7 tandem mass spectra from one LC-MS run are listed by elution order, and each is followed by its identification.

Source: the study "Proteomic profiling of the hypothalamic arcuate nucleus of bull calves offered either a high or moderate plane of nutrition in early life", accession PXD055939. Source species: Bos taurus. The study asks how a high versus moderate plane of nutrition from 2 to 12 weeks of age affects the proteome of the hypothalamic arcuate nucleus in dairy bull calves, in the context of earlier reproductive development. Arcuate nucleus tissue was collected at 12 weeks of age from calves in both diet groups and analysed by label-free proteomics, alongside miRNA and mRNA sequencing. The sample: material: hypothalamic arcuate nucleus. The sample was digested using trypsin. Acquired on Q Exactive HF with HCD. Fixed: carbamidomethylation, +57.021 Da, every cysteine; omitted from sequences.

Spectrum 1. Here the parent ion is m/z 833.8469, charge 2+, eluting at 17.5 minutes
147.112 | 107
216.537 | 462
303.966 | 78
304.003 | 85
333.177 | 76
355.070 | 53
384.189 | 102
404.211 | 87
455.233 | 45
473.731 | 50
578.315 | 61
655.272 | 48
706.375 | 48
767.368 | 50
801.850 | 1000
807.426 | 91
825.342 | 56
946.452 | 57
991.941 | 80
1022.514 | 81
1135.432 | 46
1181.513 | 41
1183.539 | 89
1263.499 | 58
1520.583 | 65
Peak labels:
147.112,y1
333.177,y3
404.211,y4
946.452,y8
473.731,y8^2
1263.499,b10
1520.583,b13
801.850,prec-CH4SO^2
825.342,prec-NH3^2
Best candidate: (ac)-SEEM(ox)ADQREEAGEK (90%)
Mods: acetylation on the N-terminus and oxidation on M4 | Explained intensity: 52% | Protein's organism: Bos taurus

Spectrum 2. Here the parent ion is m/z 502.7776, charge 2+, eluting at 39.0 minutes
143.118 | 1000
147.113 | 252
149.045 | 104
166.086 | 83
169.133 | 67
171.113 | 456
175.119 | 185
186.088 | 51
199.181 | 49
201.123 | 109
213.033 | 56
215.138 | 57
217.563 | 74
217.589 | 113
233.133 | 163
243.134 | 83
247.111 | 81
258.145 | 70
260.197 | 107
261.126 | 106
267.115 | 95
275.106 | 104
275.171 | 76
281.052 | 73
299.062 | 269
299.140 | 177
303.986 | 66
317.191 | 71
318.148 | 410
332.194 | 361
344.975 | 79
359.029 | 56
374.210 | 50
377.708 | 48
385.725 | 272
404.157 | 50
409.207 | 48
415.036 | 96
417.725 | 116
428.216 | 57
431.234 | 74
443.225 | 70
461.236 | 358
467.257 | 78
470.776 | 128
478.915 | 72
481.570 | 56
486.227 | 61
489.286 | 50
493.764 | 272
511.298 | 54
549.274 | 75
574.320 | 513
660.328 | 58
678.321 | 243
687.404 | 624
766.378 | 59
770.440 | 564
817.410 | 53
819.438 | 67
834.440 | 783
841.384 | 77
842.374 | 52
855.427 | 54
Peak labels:
147.113,y1
275.171,y2
332.194,y3
461.236,y4
574.320,y5
687.404,y6
834.440,y7
417.725,y7^2
467.257,y8^2
171.113,b2
318.148,b3
431.234,b4
258.145,y2-NH3
443.225,y4-H2O
770.440,y7-CH4SO
817.410,y7-NH3
385.725,y7-CH4SO^2
409.207,y7-NH3^2
143.118,a2
470.776,prec-CH4SO^2
186.088,int GQ
215.138,int LE-CO
233.133,int M(ox)L-CO
243.134,int LE
247.111,int VM(ox)
261.126,int M(ox)L
374.210,int M(ox)LL
428.216,int LEGQ
Best candidate: AVM(ox)LLEGQK (99%)
Mods: oxidation on M3 | Explained intensity: 67% | Protein's organism: Bos taurus

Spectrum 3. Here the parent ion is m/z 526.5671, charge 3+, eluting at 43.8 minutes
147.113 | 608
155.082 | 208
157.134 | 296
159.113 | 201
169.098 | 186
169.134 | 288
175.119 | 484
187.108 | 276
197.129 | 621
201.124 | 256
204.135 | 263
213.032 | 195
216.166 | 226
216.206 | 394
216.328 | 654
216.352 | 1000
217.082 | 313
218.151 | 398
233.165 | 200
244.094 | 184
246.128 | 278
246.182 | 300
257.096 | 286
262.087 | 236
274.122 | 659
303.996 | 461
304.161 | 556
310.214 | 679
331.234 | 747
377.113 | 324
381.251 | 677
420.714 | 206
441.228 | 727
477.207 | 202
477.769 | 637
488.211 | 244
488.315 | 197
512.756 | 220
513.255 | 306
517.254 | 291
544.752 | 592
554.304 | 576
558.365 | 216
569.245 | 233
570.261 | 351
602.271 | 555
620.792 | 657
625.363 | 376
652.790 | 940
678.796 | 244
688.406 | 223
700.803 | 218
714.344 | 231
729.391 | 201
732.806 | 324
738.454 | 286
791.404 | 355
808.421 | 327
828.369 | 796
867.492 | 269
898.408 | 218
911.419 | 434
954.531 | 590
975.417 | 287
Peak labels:
175.119,y1
304.161,y2
441.228,y3
554.304,y4
714.344,y5
828.369,y6
975.417,y7
488.211,y7^2
544.752,y8^2
602.271,y9^2
652.790,y10^2
732.806,y11^2
274.122,b2
911.419,y7-CH4SO
512.756,y8-CH4SO^2
620.792,y10-CH4SO^2
700.803,y11-CH4SO^2
246.128,a2
377.113,int CTD
Best candidate: LCTDLM(ox)NCLHER (99%)
Mods: oxidation on M6 | Explained intensity: 36% | Protein's organism: Bos taurus
Likely co-fragmented peptide: VSELHLEVK (2+), giving y1 147.113, b2 187.108, y2 246.182, y5 625.363, y6 738.454, b7 808.421, y7 867.492, y8 954.531

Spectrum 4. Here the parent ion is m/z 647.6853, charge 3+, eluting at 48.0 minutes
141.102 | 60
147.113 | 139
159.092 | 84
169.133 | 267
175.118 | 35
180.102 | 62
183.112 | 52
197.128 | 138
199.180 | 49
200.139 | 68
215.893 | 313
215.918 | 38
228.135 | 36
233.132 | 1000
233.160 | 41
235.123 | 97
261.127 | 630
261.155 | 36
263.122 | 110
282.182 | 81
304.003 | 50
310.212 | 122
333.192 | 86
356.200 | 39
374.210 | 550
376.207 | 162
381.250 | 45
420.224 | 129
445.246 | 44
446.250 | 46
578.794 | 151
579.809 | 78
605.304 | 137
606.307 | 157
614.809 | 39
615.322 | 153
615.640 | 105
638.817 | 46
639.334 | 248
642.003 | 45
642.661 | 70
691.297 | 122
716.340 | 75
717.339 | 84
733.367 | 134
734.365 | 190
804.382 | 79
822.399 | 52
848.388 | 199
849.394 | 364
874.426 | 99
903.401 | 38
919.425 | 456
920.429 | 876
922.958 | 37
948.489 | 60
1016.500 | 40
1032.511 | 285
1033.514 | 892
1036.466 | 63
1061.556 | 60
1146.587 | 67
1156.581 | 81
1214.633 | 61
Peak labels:
175.118,y1
691.297,y6
804.382,y7
1214.633,y11
228.135,b2
200.139,a2
642.003,prec-NH3^3
Best candidate: QVGNVTKPTVIISQEGDR (90%)
Mods: none | Explained intensity: 4% | Protein's organism: Bos taurus
Likely co-fragmented peptide: M(ox)LLADQGQSWK (2+), giving y1 147.113, b2 261.127, y2 333.192, b3 374.210, y3 420.224, b4 445.246, y5 605.304, y7 848.388, y8 919.425, y9 1032.511

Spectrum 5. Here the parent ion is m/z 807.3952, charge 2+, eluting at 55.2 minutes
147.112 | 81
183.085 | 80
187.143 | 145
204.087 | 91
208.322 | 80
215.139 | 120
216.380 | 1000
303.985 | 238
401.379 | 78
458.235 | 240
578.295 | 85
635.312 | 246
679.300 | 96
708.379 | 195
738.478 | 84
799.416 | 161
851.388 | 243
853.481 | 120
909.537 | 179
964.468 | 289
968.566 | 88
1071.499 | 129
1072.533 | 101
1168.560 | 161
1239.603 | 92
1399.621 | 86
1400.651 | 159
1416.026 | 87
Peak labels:
147.112,y1
578.295,y5
635.312,y6
851.388,y8
964.468,y9
1168.560,y11
215.139,b2
187.143,a2
Best candidate: LTGSSGFITDGPGNYK (90%)
Mods: none | Explained intensity: 29% | Protein's organism: Bos taurus

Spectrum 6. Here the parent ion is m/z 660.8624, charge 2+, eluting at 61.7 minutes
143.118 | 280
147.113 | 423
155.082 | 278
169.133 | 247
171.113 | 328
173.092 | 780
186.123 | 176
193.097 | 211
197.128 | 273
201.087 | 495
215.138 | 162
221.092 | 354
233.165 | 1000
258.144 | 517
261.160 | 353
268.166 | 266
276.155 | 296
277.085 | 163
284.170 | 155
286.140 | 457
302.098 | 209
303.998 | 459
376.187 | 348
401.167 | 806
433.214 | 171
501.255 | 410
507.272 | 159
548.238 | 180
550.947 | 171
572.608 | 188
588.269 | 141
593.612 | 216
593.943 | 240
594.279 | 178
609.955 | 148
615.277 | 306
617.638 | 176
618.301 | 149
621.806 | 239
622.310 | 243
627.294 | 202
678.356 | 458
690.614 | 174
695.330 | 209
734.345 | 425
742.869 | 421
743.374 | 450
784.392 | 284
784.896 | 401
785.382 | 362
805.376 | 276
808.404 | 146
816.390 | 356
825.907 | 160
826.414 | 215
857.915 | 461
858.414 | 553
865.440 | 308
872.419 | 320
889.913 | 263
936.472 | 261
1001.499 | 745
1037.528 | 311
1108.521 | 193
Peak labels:
147.113,y1
695.330,y6
865.440,y8
936.472,y9
1037.528,y10
171.113,b2
186.123,y2-H2O
1001.499,b10-NH3
143.118,a2
Best candidate: AVLTAGLYDNVGK (90%)
Mods: none | Explained intensity: 15% | Protein's organism: Bos taurus

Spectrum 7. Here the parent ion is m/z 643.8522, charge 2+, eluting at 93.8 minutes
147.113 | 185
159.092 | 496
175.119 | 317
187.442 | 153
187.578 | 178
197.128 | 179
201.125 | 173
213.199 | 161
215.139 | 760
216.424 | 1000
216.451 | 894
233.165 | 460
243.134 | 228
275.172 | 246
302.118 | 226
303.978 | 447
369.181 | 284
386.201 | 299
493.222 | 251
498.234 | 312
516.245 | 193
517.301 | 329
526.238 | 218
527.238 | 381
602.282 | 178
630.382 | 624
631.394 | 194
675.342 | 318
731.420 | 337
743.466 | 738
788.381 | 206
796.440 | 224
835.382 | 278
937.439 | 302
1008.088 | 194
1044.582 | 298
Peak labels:
147.113,y1
275.172,y2
517.301,y4
630.382,y5
743.466,y6
1044.582,y8
243.134,b2
386.201,y3-H2O
215.139,a2
159.092,W immonium
Best candidate: EIDWLLLEQK (99%)
Mods: none | Explained intensity: 34% | Protein's organism: Bos taurus